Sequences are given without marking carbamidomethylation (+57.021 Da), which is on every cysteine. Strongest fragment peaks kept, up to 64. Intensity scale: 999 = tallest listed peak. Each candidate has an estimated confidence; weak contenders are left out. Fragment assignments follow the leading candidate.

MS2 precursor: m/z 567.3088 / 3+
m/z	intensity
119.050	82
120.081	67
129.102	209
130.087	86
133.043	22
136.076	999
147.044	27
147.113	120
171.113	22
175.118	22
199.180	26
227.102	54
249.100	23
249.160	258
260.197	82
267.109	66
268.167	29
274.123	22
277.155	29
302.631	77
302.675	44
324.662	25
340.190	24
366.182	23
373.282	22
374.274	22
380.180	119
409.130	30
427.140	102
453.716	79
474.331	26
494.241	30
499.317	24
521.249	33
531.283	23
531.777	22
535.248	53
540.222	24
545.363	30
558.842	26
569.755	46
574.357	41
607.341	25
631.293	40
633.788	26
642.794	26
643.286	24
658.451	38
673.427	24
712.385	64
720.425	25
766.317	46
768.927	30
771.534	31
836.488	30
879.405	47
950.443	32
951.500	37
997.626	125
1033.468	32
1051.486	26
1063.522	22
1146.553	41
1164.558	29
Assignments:
129.102  y1-H2O
130.087  y1-NH3
133.043  imm(C(cam))
136.076  imm(Y)
147.113  y1
227.102  internal-PE
249.100  internal-EH-H2O
249.160  a2
260.197  y2
267.109  internal-EH
274.123  internal-LC
277.155  b2
340.190  internal-PEI
373.282  y3
409.130  internal-CEH-H2O
427.140  internal-CEH
474.331  y4
499.317  y9²⁺
540.222  internal-LCEH
545.363  y5
558.842  y10-H2O²⁺
658.451  y6
712.385  y12²⁺
768.927  y13²⁺
771.534  y7
997.626  y9
Ranking: {"YLCEHPEILATLLK": "99%"}
Modified residues: only the fixed ones; Theoretical neutral mass: 1698.9015 Da; From protein: Calcium binding protein 39 (EmuJ_000203600, A0A087W0P8); Protein positions: 169-182; Measured neutral mass: 1698.905 Da; Stretches of unproven order: C3-H5, P6-E7

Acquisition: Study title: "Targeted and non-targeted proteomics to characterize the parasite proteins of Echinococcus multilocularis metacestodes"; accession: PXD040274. Sample: Echinococcus multilocularis. Enzyme: trypsin. Spectra were acquired by HCD fragmentation.